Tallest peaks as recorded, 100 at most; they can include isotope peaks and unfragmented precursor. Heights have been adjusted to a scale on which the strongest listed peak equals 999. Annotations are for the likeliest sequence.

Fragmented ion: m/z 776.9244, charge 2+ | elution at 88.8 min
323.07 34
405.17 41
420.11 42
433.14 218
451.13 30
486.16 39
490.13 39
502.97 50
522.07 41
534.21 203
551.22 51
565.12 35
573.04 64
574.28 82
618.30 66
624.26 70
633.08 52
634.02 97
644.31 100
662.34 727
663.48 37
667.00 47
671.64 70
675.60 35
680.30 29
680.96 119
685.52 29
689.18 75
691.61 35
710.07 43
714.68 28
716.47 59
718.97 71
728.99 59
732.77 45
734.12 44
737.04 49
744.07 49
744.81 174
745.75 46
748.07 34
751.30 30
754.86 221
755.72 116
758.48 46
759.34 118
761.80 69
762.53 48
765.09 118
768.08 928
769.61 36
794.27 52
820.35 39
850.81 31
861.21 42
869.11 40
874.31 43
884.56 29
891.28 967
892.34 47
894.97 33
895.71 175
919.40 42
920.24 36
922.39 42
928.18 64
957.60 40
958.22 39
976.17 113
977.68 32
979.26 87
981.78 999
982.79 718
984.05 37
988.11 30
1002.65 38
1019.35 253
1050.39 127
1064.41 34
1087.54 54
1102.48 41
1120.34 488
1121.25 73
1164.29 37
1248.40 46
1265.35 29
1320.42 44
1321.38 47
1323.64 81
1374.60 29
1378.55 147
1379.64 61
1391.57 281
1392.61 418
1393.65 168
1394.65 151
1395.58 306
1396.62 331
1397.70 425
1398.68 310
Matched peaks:
574.28 y5
794.27 y7
891.28 y8
1019.35 y9
1120.34 y10
433.14 b1
534.21 b2
662.34 b3
759.34 b4
979.26 b6
1050.39 b7
1378.55 b10
486.16 y4-17
874.31 y8-17
1102.48 y10-18
644.31 b3-18
1248.40 b9-17
405.17 a1
768.08 precursor-18^2
663.48 b3 isotope
892.34 y8 isotope
1121.25 y10 isotope
1379.64 b10 isotope
Shortlist: {"(tmtpro)-QTQPGYANTLR": "near certain, 99%"}
Modifications: a TMTpro tag on the N-terminus; Molecular formula: C61[13C]7H110N18[15N]2O21; Precursor error: +0.8 ppm; Explained intensity: 39%; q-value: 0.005; Protein: Solute carrier family 25 member 3 (Slc25a3, Q8VEM8); Protein's organism: Mus musculus; Measured neutral mass: 1551.834 Da; Peptide ends: one end was not made by the enzyme

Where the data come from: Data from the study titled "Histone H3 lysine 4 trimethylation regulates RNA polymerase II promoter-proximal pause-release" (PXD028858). The sample under study is from Mus musculus. Sample details: strain: E14 embryonic stem cells, DPY30-mAID; material: cells; extract: immunoprecipitate; mixed conditions: vehicle (DMSO) 0 h and auxin 8 h; anti-RNA polymerase II and IgG control pull-downs. Proteins were cut into peptides with trypsin. Mass spectrometer: Orbitrap Fusion Lumos. Fragmentation method: CID. Fragment tolerance: 0.5 m/z.